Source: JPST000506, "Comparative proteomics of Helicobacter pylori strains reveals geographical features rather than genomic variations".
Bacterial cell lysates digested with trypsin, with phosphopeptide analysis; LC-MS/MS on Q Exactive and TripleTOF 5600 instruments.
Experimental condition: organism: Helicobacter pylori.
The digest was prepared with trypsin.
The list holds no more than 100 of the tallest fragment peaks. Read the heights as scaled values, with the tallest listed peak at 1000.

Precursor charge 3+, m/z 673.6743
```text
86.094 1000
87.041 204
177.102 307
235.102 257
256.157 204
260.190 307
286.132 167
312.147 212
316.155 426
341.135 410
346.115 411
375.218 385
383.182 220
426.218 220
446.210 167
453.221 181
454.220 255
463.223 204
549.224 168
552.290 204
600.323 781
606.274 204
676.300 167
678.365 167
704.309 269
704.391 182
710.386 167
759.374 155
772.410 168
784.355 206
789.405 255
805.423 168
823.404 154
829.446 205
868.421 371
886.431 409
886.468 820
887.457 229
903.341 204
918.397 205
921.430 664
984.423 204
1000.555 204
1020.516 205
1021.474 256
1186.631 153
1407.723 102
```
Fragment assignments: y3 +DLK at 375.218, y5 +PQ at 600.323, y7 +TQ at 829.446, y8 +G at 886.468, b5 at 606.274, b8 +PFA at 921.430, b9 +V at 1020.516, y6-H2O at 710.386, y14-NH3²⁺ at 772.410, L/I immonium at 86.094
Peptide: N[Deamidated]TEIFPFAVLGTQPQDLK, 85%
Modified residues: deamidation on N1 | Precursor error: -17.3 ppm | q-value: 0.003 | From protein: Acyl-[acyl-carrier-protein]--UDP-N-acetylglucosamine O-acyltransferase (lpxA, O25927) | Residues: 55-72 | Organism: Helicobacter pylori | Precursor neutral mass: 2018.001 Da | Residues the ladder does not order: N1-F5, P6-A8, T12-Q13, P14-Q15, D16-K18